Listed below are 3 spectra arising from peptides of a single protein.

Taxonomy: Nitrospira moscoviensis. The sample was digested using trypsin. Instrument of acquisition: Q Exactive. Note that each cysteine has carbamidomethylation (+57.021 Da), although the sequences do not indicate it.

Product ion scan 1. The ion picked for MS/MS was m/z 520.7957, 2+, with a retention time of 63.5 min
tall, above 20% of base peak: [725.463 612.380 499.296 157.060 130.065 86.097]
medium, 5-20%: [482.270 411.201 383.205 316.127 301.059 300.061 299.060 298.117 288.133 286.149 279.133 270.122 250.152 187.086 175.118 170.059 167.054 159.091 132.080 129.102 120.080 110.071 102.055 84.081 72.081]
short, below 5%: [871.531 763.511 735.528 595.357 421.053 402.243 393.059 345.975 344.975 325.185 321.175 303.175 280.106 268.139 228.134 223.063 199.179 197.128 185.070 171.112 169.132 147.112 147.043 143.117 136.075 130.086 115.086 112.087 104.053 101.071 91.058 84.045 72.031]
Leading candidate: EWLLPVQR (0.99)
Fragment assignments: 86.097 (imm L/I); 499.296 (y(4)); 725.463 (y(6)); 612.380 (y(5)); 298.117 (b(2)-H2O); 72.081 (imm V); 316.127 (b(2)); 288.133 (a(2)); 175.118 (y(1)); 482.270 (y(4)-NH3); 411.201 (b(3)-H2O); 250.152 (y(4)++); 159.091 (imm W); 286.149 (y(2)-NH3); 102.055 (a(1)); 325.185 (internal PVQ); 84.045 (imm E-H2O); 303.175 (y(2)); 169.132 (internal PV-CO); 101.071 (imm Q); 402.243 (y(3)); 112.087 (imm R-NH3); 228.134 (internal VQ); 595.357 (y(5)-NH3); 197.128 (internal PV)

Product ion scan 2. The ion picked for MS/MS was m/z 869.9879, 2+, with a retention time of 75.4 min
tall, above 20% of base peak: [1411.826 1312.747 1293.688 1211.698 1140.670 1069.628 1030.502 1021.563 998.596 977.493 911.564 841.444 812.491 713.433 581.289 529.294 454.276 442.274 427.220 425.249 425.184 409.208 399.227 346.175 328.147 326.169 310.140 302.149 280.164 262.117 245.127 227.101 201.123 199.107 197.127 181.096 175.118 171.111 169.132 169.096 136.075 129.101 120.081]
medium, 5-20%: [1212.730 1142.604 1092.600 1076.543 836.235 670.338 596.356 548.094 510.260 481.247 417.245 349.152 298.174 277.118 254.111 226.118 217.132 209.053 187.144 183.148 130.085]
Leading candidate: TPEVTAAASVVSAIPAVR (0.99)
Fragment assignments: 1069.628 (y(11)); 328.147 (b(3)); 998.596 (y(10)); 1140.670 (y(12)); 1312.747 (y(14)); 199.107 (b(2)); 427.220 (b(4)); 1211.698 (y(13)); 227.101 (internal PE); 442.274 (y(4)); 812.491 (y(8)); 326.169 (internal PEV); 175.118 (y(1)); 425.249 (y(4)-NH3); 581.289 (b(6)-H2O); 713.433 (y(7)); 1411.826 (y(15)); 911.564 (y(9)); 171.111 (a(2)); 409.208 (b(4)-H2O); 181.096 (b(2)-H2O); 310.140 (b(3)-H2O); 169.096 (internal PA); 201.123 (internal VT); 510.260 (b(5)-H2O); 670.338 (b(7))

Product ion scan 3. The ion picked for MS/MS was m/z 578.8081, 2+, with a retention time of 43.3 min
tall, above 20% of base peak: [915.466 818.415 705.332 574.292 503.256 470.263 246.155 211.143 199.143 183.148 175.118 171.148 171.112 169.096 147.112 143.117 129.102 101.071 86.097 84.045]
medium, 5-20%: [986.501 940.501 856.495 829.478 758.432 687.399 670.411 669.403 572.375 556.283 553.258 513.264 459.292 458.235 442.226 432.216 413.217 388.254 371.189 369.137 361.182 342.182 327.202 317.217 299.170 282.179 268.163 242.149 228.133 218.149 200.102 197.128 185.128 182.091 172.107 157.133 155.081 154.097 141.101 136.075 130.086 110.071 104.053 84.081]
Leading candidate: AVAPLMAAADAR (0.99)
Fragment assignments: 246.155 (y(2)); 171.112 (b(2)); 183.148 (internal PL-CO); 705.332 (y(7)); 143.117 (a(2)); 574.292 (y(6)); 211.143 (internal PL); 86.097 (imm L/I); 915.466 (y(9)); 818.415 (y(8)); 503.256 (y(5)); 169.096 (internal AP); 175.118 (y(1)); 242.149 (b(3)); 342.182 (internal PLM); 104.053 (imm M); 282.179 (internal APL); 413.217 (internal APLM); 141.101 (internal AP-CO); 268.163 (internal VAP); 986.501 (y(10)); 458.235 (y(9)++); 432.216 (y(4)); 556.283 (y(6)-H2O); 361.182 (y(3))
Probably co-isolated: VVQAADLAAVAK, charge 2, m/z 578.34; its peaks: 147.112 (y(1)); 199.143 (b(2)); 218.149 (y(2)); 317.217 (y(3)); 327.202 (b(3)); 388.254 (y(4)); 459.292 (y(5)); 572.375 (y(6)); 687.399 (y(7)); 758.432 (y(8)); 829.478 (y(9))

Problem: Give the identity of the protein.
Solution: Cytidylate kinase (cmk, A0A0K2G758).

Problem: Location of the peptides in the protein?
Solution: TPEVTAAASVVSAIPAVR (92-109), EWLLPVQR (110-117), AVAPLMAAADAR (188-199).

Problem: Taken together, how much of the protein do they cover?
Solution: 38 of the 223 residues, or 17%.